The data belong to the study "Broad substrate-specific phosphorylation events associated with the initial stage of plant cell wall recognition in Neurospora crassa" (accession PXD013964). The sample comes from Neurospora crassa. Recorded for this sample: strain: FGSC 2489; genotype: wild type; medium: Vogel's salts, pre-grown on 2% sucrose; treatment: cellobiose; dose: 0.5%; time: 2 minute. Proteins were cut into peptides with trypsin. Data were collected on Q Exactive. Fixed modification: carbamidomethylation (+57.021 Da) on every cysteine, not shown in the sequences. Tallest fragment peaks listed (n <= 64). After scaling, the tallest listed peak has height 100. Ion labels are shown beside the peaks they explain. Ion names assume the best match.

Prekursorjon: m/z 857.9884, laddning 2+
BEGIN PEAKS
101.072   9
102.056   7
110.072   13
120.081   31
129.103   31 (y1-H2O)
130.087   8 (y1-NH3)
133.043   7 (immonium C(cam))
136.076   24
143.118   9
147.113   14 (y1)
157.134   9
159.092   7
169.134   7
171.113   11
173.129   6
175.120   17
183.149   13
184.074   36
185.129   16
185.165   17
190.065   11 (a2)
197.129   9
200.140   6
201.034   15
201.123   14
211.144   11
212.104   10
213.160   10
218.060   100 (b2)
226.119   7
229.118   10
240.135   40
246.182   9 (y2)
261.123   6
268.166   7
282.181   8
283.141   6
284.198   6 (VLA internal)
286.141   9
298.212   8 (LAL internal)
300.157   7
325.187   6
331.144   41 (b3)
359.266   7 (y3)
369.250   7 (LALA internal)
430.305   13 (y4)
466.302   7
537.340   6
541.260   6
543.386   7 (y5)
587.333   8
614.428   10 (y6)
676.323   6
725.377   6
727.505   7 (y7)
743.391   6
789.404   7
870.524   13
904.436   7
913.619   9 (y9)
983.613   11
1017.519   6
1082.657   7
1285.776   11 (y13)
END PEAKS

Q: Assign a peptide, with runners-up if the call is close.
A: GCIVGSDLSVLALAIVK
Estimated probability: 99%